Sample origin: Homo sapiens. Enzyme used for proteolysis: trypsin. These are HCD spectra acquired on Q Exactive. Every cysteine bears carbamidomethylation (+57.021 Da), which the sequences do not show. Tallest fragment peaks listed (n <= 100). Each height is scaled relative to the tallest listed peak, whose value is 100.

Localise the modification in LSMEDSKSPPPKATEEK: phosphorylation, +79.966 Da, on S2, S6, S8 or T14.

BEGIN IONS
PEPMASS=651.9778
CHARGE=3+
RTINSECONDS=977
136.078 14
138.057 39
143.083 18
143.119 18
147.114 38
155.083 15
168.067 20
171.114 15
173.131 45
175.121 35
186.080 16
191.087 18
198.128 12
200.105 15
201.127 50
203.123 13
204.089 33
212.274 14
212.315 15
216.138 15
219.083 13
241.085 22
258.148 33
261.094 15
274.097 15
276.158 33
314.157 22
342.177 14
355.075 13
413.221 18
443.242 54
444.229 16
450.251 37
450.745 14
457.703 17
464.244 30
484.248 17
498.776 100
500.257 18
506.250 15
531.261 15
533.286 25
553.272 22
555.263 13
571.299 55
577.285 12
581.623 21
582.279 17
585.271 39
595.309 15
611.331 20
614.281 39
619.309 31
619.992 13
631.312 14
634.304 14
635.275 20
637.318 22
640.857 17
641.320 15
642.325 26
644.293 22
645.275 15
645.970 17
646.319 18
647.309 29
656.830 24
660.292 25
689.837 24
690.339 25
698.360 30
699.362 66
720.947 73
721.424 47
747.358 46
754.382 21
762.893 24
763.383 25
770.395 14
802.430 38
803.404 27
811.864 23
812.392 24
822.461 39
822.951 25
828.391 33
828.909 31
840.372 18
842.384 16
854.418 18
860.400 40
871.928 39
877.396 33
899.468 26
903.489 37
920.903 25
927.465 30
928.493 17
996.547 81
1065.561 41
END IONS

ion(s): y10++ at 582.279 and y11++ at 646.319 | fits: S8 | does not fit: S6. Placement on S8 fits b2 at 201.127, y13++ at 747.358 and y15++ at 877.396; placement on S2 does not. y9++ at 498.776, y7 at 802.430 and y9 at 996.547 will fit S8 but will not fit T14. The answer is S8, corresponding to LSMEDSKS(+79.97)PPPKATEEK.

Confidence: 0.99
Peak annotations: 147.11 -> y1, 173.13 -> a2, 201.13 -> b2, 258.15 -> y2-H2O, 276.16 -> y2, 314.16 -> b3-H2O, 450.25 -> y8++, 498.78 -> y9++, 506.25 -> y4, 533.29 -> y10-H3PO4++, 577.29 -> y5, 582.28 -> y10++, 585.27 -> y15+++, 614.28 -> y16+++, 619.31 -> precursor-H3PO4+++, 637.32 -> y11-H2O++, 640.86 -> y12-H3PO4++, 645.97 -> precursor-H2O+++, 646.32 -> y11++, 689.84 -> y12++, 690.34 -> y12++ 13C, 698.36 -> y13-H3PO4++, 747.36 -> y13++, 762.89 -> y14-H3PO4++, 802.43 -> y7, 811.86 -> y14++, 828.39 -> y15-H3PO4++, 860.40 -> b8-H3PO4, 871.93 -> y16-H3PO4++, 877.40 -> y15++, 899.47 -> y8, 920.90 -> y16++, 996.55 -> y9, 1065.56 -> y10-H3PO4